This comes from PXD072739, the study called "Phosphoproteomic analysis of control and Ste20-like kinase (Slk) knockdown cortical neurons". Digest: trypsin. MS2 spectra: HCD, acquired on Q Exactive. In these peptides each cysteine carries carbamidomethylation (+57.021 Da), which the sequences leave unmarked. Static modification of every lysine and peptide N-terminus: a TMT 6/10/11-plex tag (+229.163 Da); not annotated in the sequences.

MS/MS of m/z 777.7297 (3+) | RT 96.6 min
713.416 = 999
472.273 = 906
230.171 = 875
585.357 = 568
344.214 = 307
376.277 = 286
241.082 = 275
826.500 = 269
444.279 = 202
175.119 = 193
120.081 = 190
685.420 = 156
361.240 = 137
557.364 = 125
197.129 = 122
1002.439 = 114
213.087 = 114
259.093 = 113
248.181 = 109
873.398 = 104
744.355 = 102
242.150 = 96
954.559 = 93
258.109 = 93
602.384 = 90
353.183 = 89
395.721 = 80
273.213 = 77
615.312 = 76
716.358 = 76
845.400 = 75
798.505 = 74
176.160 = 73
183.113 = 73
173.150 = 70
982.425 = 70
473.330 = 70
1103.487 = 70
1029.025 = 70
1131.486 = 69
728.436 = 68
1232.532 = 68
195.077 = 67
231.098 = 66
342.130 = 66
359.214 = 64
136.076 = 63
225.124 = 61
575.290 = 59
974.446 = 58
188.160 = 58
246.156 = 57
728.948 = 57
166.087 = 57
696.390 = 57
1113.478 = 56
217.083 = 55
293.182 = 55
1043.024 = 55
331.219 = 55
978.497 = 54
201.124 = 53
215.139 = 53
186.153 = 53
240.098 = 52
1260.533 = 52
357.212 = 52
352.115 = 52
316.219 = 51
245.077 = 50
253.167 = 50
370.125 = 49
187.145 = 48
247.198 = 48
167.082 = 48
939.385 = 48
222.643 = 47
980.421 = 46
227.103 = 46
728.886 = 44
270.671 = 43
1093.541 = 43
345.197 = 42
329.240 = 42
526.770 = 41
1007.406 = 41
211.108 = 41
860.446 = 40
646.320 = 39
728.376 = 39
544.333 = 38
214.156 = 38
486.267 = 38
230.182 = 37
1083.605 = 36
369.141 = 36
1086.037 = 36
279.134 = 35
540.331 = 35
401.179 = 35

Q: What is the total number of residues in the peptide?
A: 17 residues.

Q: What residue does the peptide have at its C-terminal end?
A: V, that is, valine.

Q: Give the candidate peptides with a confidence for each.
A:
1) NQLQIQEEEETLRDEEV [0.90]

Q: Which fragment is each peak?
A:
m/z 344.214: b1
m/z 472.273: b2
m/z 585.357: b3
m/z 713.416: b4
m/z 826.500: b5
m/z 954.559: b6
m/z 1083.605: b7
m/z 978.497: b14++
m/z 1043.024: b15++
m/z 696.390: b4-NH3
m/z 316.219: a1
m/z 444.279: a2
m/z 557.364: a3
m/z 685.420: a4
m/z 798.505: a5
m/z 401.179: int(RDE)
m/z 486.267: int(TLRD)
m/z 230.171: whole tag

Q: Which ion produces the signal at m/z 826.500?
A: That's b5 at m/z 826.500, in other words the first 5 residues (NQLQI), charge 1+.

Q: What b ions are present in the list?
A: b1, b2, b3, b4, b5, b6, b7, b14 and b15.

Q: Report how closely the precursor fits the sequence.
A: theoretical_mz=777.7220; error=+10.0 ppm.

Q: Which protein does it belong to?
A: Fasciculation and elongation protein zeta-1 (Fez1, Q8K0X8), residues 89 to 105.